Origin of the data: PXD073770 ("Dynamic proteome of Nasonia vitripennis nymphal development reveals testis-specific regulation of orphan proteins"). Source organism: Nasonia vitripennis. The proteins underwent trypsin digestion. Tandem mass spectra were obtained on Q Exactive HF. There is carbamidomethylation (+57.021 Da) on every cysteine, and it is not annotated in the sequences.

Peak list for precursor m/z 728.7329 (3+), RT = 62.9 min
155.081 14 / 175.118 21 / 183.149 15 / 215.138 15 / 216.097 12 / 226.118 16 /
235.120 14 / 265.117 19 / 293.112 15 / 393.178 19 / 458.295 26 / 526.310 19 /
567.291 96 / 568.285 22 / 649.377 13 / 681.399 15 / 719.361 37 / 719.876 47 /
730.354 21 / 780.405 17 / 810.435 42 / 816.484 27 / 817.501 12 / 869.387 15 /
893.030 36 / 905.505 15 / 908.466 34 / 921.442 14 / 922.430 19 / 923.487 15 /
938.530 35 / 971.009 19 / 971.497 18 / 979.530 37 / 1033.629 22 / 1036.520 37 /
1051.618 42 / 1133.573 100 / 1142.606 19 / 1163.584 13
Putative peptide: KPILNDEKIPGAGAMANFGLK (prob. 0.90)
PTMs: none | Theoretical neutral mass: 2183.1773 Da | Taxon: Nasonia vitripennis
Assignments: 649.377 y6 | 780.405 y7 | 908.466 y9 | 1036.520 y11 | 1133.573 y12 | 567.291 y12++ | 923.487 y18++ | 681.399 b6 | 810.435 b7 | 938.530 b8 | 1051.618 b9 | 526.310 b9++ | 971.009 y19-H2O++ | 971.497 y19-NH3++ | 155.081 int(PG) | 226.118 int(PGA)